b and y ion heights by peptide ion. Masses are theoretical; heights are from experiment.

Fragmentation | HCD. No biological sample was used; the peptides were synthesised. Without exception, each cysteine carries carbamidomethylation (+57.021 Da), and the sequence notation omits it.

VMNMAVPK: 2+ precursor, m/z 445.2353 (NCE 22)
147.113 | 50 y1
231.116 | 240 b2
244.166 | 300 y2
330.181 | 10 y6++
343.234 | 60 y3
345.159 | 60 b3
395.701 | 60 y7++
414.271 | 50 y4
545.312 | 80 y5
547.237 | 70 b5
646.305 | 40 b6
659.354 | 999 y6
790.395 | 400 y7

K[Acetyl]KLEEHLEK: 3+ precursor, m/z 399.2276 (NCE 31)
147.113 | 669 y1
263.653 | 290 y4++
271.171 | 10 b4++
276.155 | 260 y2
299.208 | 340 b2
328.174 | 80 y5++
335.692 | 10 b5++
389.239 | 460 y3
392.695 | 20 y6++
404.222 | 999 b6++
412.292 | 230 b3
449.237 | 310 y7++
460.764 | 230 b7++
513.285 | 180 y8++
525.285 | 260 b8++
526.298 | 230 y4
541.334 | 170 b4
655.341 | 170 y5
670.377 | 240 b5
784.384 | 240 y6
807.436 | 290 b6
897.468 | 140 y7

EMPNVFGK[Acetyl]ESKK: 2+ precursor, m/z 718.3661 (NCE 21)
147.113 | 20 y1
261.090 | 30 b2
362.240 | 10 y3
571.254 | 30 b5
588.325 | 999 y10++
653.845 | 60 y11++
865.478 | 100 y7
964.546 | 10 y8
1078.589 | 10 y9
1175.642 | 100 y10
1289.620 | 10 b11

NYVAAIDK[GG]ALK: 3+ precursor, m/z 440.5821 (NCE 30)
147.113 | 470 y1
260.197 | 280 y2
278.114 | 300 b2
331.234 | 230 y3
344.703 | 40 y5++
377.182 | 250 b3
401.245 | 230 y6++
436.764 | 120 y7++
448.219 | 70 b4
472.282 | 170 y8++
519.256 | 80 b5
521.816 | 50 y9++
573.372 | 360 y4
688.399 | 999 y5
801.483 | 529 y6
872.520 | 450 y7
943.557 | 320 y8

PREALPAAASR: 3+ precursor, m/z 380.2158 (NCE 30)
175.119 | 180 y1
192.106 | 30 b3++
227.624 | 130 b4++
254.161 | 80 b2
262.151 | 130 y2
284.166 | 20 b5++
286.661 | 450 y6++
332.692 | 170 b6++
333.188 | 310 y3
368.211 | 10 b7++
383.204 | 120 b3
404.225 | 879 y4
454.241 | 719 b4
475.262 | 949 y5
567.325 | 999 b5
572.315 | 589 y6
735.415 | 80 b7

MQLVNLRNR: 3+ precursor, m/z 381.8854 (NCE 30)
175.119 | 90 y1
260.106 | 80 b2
279.677 | 20 y4++
289.162 | 50 y2
336.699 | 70 y5++
386.233 | 250 y6++
442.775 | 999 y7++
506.804 | 709 y8++
672.390 | 40 y5
771.458 | 30 y6

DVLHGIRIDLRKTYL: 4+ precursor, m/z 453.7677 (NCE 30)
132.102 | 150 y1
215.103 | 240 b2
295.165 | 40 y2
328.187 | 10 b3
340.708 | 50 y5++
341.206 | 20 y8+++
396.230 | 10 b7++
397.250 | 799 y6++
449.942 | 40 y11+++
452.772 | 20 b8++
465.246 | 20 b4
495.628 | 999 y12+++
510.285 | 200 b9++
533.323 | 529 y13+++
560.990 | 40 b14+++
566.346 | 20 y14+++
645.898 | 20 y10++
674.409 | 400 y11++
680.409 | 30 y5
742.938 | 120 y12++
793.493 | 30 y6